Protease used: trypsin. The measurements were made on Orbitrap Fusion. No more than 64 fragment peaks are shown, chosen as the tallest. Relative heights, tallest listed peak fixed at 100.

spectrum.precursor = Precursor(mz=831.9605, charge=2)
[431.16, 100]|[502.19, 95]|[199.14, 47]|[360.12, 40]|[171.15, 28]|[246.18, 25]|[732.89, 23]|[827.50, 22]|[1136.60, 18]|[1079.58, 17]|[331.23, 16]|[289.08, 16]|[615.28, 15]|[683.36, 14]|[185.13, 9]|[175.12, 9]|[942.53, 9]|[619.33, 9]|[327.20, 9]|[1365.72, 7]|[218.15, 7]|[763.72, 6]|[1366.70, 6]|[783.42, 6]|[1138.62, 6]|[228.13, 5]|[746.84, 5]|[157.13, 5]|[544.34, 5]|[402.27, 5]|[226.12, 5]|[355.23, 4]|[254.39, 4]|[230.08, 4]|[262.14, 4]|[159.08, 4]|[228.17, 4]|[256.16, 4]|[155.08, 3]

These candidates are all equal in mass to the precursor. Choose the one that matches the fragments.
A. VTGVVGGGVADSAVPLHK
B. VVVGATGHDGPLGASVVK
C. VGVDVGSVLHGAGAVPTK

The answer is VVVGATGHDGPLGASVVK, option B.

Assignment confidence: 99%
Peak annotations: 171.15 -> a(2); 199.14 -> b(2); 228.13 -> internal VGA; 228.17 -> y(2)-H2O; 246.18 -> y(2); 256.16 -> internal VVG; 327.20 -> internal VVGA; 355.23 -> b(4); 619.33 -> y(13)++; 683.36 -> y(15)++; 732.89 -> y(16)++; 827.50 -> y(9); 942.53 -> y(10); 1079.58 -> y(11); 1136.60 -> y(12); 1365.72 -> y(15)